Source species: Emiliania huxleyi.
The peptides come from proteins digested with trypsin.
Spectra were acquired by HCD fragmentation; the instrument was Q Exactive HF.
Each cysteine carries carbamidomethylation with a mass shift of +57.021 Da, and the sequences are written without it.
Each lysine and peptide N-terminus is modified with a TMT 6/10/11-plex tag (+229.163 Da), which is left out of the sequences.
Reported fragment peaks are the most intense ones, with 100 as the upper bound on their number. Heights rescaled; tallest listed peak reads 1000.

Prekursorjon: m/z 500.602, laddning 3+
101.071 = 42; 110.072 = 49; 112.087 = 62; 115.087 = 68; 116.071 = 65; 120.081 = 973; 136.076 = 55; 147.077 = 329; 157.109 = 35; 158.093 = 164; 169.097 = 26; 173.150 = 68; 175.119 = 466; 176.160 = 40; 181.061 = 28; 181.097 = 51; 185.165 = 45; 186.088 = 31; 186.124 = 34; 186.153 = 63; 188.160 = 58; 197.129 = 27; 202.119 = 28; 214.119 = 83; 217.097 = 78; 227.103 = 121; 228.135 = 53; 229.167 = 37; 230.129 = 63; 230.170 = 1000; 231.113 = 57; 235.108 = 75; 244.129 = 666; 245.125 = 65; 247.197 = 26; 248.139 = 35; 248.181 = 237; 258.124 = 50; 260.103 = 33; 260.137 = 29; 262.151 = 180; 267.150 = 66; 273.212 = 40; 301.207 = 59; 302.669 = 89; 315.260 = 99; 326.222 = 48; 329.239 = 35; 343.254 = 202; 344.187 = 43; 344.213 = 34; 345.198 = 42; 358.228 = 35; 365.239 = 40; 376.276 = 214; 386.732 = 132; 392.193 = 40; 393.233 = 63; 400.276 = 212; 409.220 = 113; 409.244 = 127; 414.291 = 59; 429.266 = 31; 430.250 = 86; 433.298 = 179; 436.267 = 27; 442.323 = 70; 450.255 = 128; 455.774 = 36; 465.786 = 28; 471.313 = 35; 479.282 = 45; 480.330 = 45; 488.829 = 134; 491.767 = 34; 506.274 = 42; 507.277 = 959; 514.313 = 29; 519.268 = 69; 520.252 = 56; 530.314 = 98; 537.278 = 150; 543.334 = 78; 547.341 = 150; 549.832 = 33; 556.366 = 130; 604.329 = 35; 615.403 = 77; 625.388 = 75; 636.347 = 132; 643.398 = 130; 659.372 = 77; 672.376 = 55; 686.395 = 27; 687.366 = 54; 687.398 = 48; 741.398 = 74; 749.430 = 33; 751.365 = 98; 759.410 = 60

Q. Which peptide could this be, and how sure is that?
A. YGGPM[+15.9949]IVQFSR
Assignment confidence: 0.99

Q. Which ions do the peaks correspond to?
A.
* 175.119 = y1
* 262.151 = y2
* 409.220 = y3
* 537.278 = y4
* 636.347 = y5
* 749.430 = y6
* 393.233 = b1
* 450.255 = b2
* 507.277 = b3
* 604.329 = b4
* 751.365 = b5
* 157.109 = y1-H2O
* 158.093 = y1-NH3
* 245.125 = y2-NH3
* 392.193 = y3-NH3
* 519.268 = y4-H2O
* 520.252 = y4-NH3
* 260.137 = y4-H2O++
* 687.366 = b5-CH4SO
* 365.239 = a1
* 479.282 = a3
* 101.071 = imm Q
* 112.087 = imm R-NH3
* 120.081 = imm F
* 136.076 = imm Y
* 230.170 = tag ion

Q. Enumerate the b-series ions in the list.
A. b1, b2, b3, b4 and b5.

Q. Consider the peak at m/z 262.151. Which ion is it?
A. At m/z 262.151: y2, corresponding to the last 2 residues (SR), charge 1+.

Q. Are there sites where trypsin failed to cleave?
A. It has none.

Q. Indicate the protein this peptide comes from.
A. fructose-bisphosphate aldolase (EMIHUDRAFT_436550, R1E5X1), residues 80 to 90 (not unique: other genes encoding it, 2).